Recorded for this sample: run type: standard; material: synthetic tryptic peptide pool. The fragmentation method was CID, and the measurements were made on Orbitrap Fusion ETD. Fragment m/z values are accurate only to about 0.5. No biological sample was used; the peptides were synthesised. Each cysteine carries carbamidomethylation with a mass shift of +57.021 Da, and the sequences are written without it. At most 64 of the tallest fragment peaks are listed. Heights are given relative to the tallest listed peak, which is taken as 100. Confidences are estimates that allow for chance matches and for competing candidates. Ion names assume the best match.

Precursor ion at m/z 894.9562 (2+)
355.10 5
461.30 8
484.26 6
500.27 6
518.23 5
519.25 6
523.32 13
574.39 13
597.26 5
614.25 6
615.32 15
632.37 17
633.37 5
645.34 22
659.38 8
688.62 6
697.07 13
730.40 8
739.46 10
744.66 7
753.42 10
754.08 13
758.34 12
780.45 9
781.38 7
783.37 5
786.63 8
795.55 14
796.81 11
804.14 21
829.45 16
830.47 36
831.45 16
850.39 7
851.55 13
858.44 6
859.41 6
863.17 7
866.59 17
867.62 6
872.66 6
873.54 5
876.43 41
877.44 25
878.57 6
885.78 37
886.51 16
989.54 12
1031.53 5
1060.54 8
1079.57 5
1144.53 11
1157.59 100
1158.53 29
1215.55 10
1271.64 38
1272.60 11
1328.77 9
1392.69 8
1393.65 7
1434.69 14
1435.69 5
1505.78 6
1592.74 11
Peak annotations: y4 (461.30); y5 (574.39); y6 (645.34); y7 (758.34); y8 (829.45); y9 (989.54); y10 (1060.54); y11 (1157.59); y12 (1271.64); y13 (1434.69); y15 (1592.74); y15^2 (796.81); b4 (355.10); b5 (518.23); b6 (632.37); b10 (1031.53); b11 (1144.53); b12 (1215.55); b13 (1328.77); b5-H2O (500.27); b6-H2O (614.25); b6-NH3 (615.32); b8-NH3 (783.37); parent-H2O^2 (885.78); b6 M+1 (633.37); y11 M+1 (1158.53); y12 M+1 (1272.60); y13 M+1 (1435.69)
Proposed peptide: PVGTYNPACALALNEAK
P(correct): 99%
Modified residues: only the fixed ones; Calculated mass: 1787.8876 Da; Matched intensity: 53%; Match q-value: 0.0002; Measured neutral mass: 1787.898 Da; Cleavage: one end was not made by the enzyme; Order not shown by the fragments: P1-V2, G3-T4, N14-K17